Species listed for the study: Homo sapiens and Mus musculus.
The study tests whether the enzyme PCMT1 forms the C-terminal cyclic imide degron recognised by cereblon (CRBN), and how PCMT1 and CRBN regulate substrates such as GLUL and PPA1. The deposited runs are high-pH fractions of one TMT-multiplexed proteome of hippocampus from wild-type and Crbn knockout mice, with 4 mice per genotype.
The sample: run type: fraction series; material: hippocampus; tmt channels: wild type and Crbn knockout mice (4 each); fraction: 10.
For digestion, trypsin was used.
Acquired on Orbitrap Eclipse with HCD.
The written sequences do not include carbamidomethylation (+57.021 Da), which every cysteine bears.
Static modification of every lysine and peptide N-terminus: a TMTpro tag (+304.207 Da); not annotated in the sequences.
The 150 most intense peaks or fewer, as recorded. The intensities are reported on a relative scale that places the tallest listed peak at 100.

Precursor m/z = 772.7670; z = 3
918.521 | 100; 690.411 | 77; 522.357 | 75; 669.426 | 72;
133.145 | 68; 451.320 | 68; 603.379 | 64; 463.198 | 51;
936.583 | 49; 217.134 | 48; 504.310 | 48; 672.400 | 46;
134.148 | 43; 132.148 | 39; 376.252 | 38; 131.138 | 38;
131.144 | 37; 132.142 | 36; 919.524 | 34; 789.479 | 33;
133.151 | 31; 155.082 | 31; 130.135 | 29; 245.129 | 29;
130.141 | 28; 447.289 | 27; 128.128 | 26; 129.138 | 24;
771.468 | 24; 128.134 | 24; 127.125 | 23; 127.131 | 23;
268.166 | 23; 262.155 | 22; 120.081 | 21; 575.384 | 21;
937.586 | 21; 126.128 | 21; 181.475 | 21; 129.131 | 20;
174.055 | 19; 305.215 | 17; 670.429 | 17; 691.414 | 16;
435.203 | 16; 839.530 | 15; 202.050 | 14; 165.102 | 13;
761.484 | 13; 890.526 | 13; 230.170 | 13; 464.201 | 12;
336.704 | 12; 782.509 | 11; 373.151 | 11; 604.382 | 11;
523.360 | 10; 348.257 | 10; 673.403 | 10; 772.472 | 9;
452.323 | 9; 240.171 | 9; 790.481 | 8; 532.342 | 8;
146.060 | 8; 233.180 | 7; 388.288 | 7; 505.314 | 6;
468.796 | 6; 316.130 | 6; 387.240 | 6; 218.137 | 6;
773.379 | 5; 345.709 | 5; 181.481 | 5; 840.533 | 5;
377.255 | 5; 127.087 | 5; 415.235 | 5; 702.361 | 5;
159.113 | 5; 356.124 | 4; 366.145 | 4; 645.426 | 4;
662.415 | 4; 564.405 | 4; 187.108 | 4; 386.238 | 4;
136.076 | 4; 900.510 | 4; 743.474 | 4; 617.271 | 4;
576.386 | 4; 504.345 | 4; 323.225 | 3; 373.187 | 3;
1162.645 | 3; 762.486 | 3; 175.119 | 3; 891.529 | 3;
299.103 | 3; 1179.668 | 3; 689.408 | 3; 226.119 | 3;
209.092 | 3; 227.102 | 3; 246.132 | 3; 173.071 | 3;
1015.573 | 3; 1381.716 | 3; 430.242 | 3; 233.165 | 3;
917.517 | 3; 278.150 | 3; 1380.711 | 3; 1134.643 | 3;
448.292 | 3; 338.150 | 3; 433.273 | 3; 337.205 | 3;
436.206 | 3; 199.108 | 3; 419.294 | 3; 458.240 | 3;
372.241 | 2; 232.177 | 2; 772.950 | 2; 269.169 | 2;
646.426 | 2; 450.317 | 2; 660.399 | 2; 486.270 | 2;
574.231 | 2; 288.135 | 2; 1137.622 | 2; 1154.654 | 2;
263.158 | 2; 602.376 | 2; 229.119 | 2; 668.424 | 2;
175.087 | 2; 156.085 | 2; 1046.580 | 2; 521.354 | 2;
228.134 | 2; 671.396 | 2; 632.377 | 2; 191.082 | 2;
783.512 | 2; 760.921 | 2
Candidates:
1. AAGVSVEPFW[Dioxidation]PGLFAK, high, 90%
Mods: dioxidation on W10; Chemical formula: C98[13C]14H168N20[15N]4O28; Matched intensity: 84%; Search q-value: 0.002; Species: Mus musculus; Observed mass: 2315.279 Da; Stretches of unproven order: none
Peak identities: 120.08 -> F immonium, 126.13 -> reporter, 127.09 -> internal-PG-CO, 127.13 -> reporter, 127.13 -> reporter, 128.13 -> reporter, 128.13 -> reporter, 129.13 -> reporter, 129.14 -> reporter, 130.14 -> reporter, 130.14 -> reporter, 131.14 -> reporter, 131.14 -> reporter, 132.14 -> reporter, 132.15 -> reporter, 133.15 -> reporter, 133.15 -> reporter, 134.15 -> reporter, 155.08 -> internal-PG, 156.09 -> internal-PG 13C, 159.11 -> internal-VS-CO, 187.11 -> internal-VS, 199.11 -> internal-EP-CO, 209.09 -> internal-EP-H2O, 217.13 -> internal-PF-CO, 218.14 -> internal-PF-CO 13C, 227.10 -> internal-EP, 228.13 -> internal-AGV, 229.12 -> internal-VE, 245.13 -> internal-PF, 246.13 -> internal-PF 13C, 268.17 -> internal-PGL, 269.17 -> internal-PGL 13C, 288.14 -> internal-W[Dioxidation]P-CO, 305.22 -> cleaved tag, 316.13 -> internal-W[Dioxidation]P, 338.15 -> internal-FW[Dioxidation]-CO, 348.26 -> a1, 366.15 -> internal-FW[Dioxidation], 373.15 -> internal-W[Dioxidation]PG, 376.25 -> b1, 377.26 -> b1 13C, 415.24 -> internal-PGLF, 419.29 -> a2, 447.29 -> b2, 448.29 -> b2 13C, 451.32 -> y1, 452.32 -> y1 13C, 463.20 -> internal-PFW[Dioxidation], 464.20 -> internal-PFW[Dioxidation] 13C, 468.80 -> y6^2, 486.27 -> internal-PGLFA, 504.31 -> b3, 504.35 -> y2-H2O, 505.31 -> b3 13C, 522.36 -> y2, 523.36 -> y2 13C, 575.38 -> a4, 576.39 -> a4 13C, 603.38 -> b4, 604.38 -> b4 13C, 617.27 -> internal-PFW[Dioxidation]PG, 662.42 -> a5, 669.43 -> y3, 670.43 -> y3 13C, 672.40 -> b5-H2O, 673.40 -> b5-H2O 13C, 690.41 -> b5, 691.41 -> b5 13C, 761.48 -> a6, 762.49 -> a6 13C, 782.51 -> y4, 783.51 -> y4 13C, 789.48 -> b6, 790.48 -> b6 13C, 839.53 -> y5, 840.53 -> y5 13C, 890.53 -> a7, 891.53 -> a7 13C, 900.51 -> b7-H2O, 918.52 -> b7, 919.52 -> b7 13C, 936.58 -> y6, 937.59 -> y6 13C, 1015.57 -> b8, 1134.64 -> a9, 1137.62 -> y7-NH3, 1154.65 -> y7, 1162.65 -> b9, 1380.71 -> b10, 1381.72 -> b10 13C